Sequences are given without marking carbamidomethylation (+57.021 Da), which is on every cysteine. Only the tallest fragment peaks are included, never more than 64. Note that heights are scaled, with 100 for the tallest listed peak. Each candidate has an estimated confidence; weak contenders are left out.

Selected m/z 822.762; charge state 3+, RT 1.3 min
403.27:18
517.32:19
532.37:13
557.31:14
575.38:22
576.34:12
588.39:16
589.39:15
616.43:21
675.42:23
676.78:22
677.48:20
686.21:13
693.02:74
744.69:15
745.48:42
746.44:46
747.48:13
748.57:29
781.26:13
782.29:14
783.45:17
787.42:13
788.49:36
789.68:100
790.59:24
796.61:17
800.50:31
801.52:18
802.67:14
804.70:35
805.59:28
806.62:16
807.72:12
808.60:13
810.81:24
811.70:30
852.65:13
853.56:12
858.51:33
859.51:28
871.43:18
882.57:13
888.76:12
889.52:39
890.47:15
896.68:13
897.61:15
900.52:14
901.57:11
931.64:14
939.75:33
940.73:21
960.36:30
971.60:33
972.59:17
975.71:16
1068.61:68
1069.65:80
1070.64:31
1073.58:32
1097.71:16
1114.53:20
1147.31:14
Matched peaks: 403.27 y3; 517.32 y4; 616.43 y5; 745.48 y6; 748.57 b15++; 789.68 y14++; 852.65 b17-H2O++; 858.51 y7; 871.43 b9-H2O; 939.75 y17++; 971.60 y8; 972.59 y8 M+1; 1070.64 y9; 1114.53 b11
Leading candidate: SLSETATQAPQPANVLLEVNDLR
Confidence: 0.99
Mods: none
Theoretical neutral mass: 2465.2762 Da
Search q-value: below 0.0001
Observed mass: 2465.264 Da
Residues whose order the peaks leave open: S1-A6, T7-A9, P10-Q11, P12-N14, D21-R23

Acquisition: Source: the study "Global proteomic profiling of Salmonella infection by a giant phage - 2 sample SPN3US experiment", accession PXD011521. Protease used: trypsin. Recorded on LTQ Orbitrap Velos. The fragment scans are low resolution (about ±0.5 m/z).